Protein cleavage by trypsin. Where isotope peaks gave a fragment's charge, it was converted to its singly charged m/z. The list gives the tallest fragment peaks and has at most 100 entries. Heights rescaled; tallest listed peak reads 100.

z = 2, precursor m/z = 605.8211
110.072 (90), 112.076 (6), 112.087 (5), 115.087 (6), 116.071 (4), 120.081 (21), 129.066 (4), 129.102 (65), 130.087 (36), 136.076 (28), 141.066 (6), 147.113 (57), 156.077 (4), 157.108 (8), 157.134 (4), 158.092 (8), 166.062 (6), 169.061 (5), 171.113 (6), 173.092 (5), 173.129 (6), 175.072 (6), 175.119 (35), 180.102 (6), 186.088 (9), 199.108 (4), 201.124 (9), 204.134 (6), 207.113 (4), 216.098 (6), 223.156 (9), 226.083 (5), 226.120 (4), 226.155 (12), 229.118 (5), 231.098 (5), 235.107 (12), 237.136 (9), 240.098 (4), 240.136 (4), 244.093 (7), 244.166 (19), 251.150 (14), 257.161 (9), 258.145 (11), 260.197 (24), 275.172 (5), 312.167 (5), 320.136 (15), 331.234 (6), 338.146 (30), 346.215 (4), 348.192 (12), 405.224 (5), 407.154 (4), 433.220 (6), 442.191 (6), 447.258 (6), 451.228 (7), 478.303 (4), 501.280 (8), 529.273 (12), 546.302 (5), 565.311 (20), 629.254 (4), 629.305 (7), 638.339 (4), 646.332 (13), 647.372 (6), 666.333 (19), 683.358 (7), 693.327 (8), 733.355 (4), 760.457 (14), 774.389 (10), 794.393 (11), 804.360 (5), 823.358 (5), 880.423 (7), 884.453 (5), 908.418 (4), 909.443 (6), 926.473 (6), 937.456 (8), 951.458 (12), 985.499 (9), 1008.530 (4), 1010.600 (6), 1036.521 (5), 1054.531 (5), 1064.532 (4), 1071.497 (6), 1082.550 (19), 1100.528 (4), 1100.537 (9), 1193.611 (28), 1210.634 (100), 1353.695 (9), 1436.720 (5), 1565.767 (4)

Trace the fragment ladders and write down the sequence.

Precursor neutral mass is 1209.628 Da (m/z 605.8211, charge state 2+).

In the y series, reading runs from the C-terminus and begins at water plus a proton (19.018):
y1 147.113: +128.095 = K
y2 260.197: +113.084 = L/I
y3 331.234: +71.037 = A
y4 478.303: +147.069 = F
y(n) 884.453: +406.150 = a gap that this step does not resolve
y(n) 985.499: +101.046 = T
y(n) 1082.550: +97.051 = P
From the end of the y ladder to the whole peptide (MH+): 128.08 = K

b series from the N-terminal end, starting value H+ (1.007):
b2 226.155: +225.148 = a gap, perhaps K + P
b(n) 733.355: +507.200 = a gap that this step does not resolve
b(n) 880.423: +147.068 = F
b(n) 951.458: +71.035 = A
b(n) 1064.532: +113.074 = L/I
Whole peptide (MH+, less water) minus the last b ion: 128.09 = K

From these steps alone: KPT[406.150]FALK. Leu and Ile weigh the same, so both are written L.

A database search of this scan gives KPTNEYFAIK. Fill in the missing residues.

NEY accounts for the 406.150 gap (calc. 406.149).
Whole peptide: calculated 1209.639 Da, measured 1209.628.

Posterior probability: 90%
Ions assigned:
120.081 → immonium F
129.102 → y1-H2O
130.087 → y1-NH3
136.076 → immonium Y
147.113 → y1
226.155 → b2
260.197 → y2
331.234 → y3
407.154 → NEY internal
442.191 → PTNE internal
478.303 → y4
733.355 → b6
880.423 → b7
884.453 → y7
951.458 → b8
985.499 → y8
1064.532 → b9
1082.550 → y9